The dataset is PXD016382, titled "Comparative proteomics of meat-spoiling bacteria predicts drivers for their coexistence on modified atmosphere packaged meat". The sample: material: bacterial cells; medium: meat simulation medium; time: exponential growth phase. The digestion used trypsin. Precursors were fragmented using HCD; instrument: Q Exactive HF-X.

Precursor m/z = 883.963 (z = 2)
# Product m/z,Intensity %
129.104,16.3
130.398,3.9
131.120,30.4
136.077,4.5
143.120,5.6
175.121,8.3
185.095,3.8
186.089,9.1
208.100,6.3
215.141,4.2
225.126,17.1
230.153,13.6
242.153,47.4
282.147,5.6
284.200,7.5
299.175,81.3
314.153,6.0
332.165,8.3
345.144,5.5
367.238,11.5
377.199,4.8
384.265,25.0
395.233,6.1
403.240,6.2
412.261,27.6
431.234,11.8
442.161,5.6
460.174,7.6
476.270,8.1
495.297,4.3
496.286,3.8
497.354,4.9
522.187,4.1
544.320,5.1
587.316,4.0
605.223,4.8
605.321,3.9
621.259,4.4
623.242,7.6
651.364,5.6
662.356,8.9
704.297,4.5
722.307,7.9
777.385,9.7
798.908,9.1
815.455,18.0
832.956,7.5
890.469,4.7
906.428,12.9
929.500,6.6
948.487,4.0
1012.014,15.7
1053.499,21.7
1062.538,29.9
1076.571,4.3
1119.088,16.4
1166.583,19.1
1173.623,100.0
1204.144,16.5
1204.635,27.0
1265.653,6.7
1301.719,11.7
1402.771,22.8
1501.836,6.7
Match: GIPSFVLFEN[Deamidated]GTEISR
Match probability: 90%
Close rivals: -
Modified residues: deamidation on N10 | Formula: C80H123N19O26 | Calculated mass: 1765.8887 Da | Explained intensity: 12% | Bonds covered: 8 of 15 | Observed mass: 1765.911 Da | Residues the ladder does not order: G1-I2, P3-F5, G11-S15
Labelled peaks: {"143.120": "a2", "175.121": "y1", "662.356": "y6", "777.385": "y7", "798.908": "y14++", "906.428": "y8", "1053.499": "y9", "1166.583": "y10", "1265.653": "y11"}